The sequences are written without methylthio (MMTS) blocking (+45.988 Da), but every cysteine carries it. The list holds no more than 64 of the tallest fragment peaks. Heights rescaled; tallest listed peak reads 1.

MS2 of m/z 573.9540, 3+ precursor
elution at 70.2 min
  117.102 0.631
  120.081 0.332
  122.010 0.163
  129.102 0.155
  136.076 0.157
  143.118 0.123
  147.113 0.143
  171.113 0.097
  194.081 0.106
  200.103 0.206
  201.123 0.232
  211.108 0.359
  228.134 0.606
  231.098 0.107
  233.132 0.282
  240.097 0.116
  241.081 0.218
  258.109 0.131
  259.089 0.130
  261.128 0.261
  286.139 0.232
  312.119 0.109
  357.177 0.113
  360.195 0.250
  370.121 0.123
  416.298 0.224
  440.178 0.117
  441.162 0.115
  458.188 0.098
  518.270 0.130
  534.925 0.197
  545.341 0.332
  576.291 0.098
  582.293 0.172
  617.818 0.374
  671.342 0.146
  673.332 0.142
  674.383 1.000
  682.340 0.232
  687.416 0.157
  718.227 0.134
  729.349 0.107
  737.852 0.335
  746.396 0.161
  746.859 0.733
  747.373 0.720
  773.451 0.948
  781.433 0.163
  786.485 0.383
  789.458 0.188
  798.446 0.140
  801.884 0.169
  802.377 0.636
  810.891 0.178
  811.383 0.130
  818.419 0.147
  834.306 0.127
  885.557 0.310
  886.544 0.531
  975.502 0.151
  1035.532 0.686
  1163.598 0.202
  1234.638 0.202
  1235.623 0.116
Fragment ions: y1 +K 147.113, y3 +LR 416.298, y4 +E 545.341, y5 +E 674.383, y6 +V 773.451, y7 +L 886.544, y8 +C 1035.532, y8++ 518.270, y9 +Q 1163.598, y10 +A 1234.638, y10++ 617.818, y11++ +E 682.340, y12++ +E 746.859, y13++ +Q 810.891, b2 +VQ 228.134, b3 +E 357.177, b7 834.306, y1-H2O 129.102, y11-H2O++ 673.332, y12-H2O++ 737.852, y13-H2O++ 801.884, y13-NH3++ 802.377, b2-NH3 211.108, int(AQ) 200.103, int(QE-H2O) 240.097, int(QE) 258.109, int(QEEA) 458.188
Proposed sequence: VQEEAQCLVEELRK 0.99
Molecular formula: C71H122N20O25S2; Monoisotopic mass: 1718.8331 Da; Precursor error: +4.1 ppm; Matched intensity: 55%

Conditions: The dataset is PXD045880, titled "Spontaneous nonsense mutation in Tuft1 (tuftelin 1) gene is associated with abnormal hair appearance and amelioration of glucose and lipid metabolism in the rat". The sample was taken from Rattus norvegicus. The sample: strain: BXH6 recombinant inbred; material: liver; genotype: Tuft1 nonsense mutant. Enzymatic digestion was performed using trypsin. MS/MS on Orbitrap Exploris 480, fragmentation by HCD.